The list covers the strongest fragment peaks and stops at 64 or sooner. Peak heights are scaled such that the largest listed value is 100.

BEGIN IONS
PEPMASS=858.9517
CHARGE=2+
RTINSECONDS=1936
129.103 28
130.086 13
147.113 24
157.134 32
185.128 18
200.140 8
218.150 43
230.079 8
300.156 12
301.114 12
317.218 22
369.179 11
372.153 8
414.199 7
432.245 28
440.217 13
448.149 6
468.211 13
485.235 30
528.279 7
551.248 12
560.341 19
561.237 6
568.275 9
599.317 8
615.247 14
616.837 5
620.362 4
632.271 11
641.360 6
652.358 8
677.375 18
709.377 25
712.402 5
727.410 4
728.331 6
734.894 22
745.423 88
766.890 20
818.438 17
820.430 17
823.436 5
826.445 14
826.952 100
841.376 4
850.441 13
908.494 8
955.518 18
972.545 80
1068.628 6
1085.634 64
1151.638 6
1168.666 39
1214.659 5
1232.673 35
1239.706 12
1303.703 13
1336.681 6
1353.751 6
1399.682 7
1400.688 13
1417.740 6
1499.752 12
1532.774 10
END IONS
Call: ALDNAM(+15.99)LNIGQKDVAK 99%
Mods: oxidation on M6 | Formula: C72H125N21O25S | Theoretical neutral mass: 1715.8876 Da | Mass error: +0.7 ppm | Bond coverage: 13 of 15 | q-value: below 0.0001 | Source protein: Alpha-1,4 glucan phosphorylase (SMACR_09126, A0A8S8ZGG3) | Residues: 147-162 | Taxon: Sordaria macrospora | Observed mass: 1715.889 Da | Order not shown by the fragments: N8-I9, G10-Q11
Fragment assignments: y1-H2O+ = 129.103, y1-NH3+ = 130.086, y1+ = 147.113, a2+ = 157.134, b2+ = 185.128, y2-H2O+ = 200.140, y2+ = 218.150, internal DN = 230.079, b3+ = 300.156, internal DNA = 301.114, y3+ = 317.218, b4+ = 414.199, y4+ = 432.245, internal DNAM(+15.99) = 448.149, b5-NH3+ = 468.211, b5+ = 485.235, y5+ = 560.341, b6-CH4SO+ = 568.275, b6-NH3+ = 615.247, y11++ = 616.837, b6+ = 632.271, y12++ = 652.358, y13-CH4SO++ = 677.375, y13++ = 709.377, y7-H2O+ = 727.410, b7-NH3+ = 728.331, y14-CH4SO++ = 734.894, y7+ = 745.423, y14++ = 766.890, y15++ = 823.436, parent-CH4SO++ = 826.952, parent-NH3++ = 850.441, y9-NH3+ = 955.518, y9+ = 972.545, y10+ = 1085.634, y11-CH4SO+ = 1168.666, y11-H2O+ = 1214.659, y11+ = 1232.673, y12-CH4SO+ = 1239.706, y12+ = 1303.703, b13-CH4SO+ = 1336.681, y13-CH4SO+ = 1353.751, b13+ = 1400.688, y13+ = 1417.740, b14+ = 1499.752, y14+ = 1532.774

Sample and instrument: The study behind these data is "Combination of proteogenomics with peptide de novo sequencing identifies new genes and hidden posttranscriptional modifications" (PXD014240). Sample source (organism): Sordaria macrospora. The protein sample was treated with trypsin for digestion.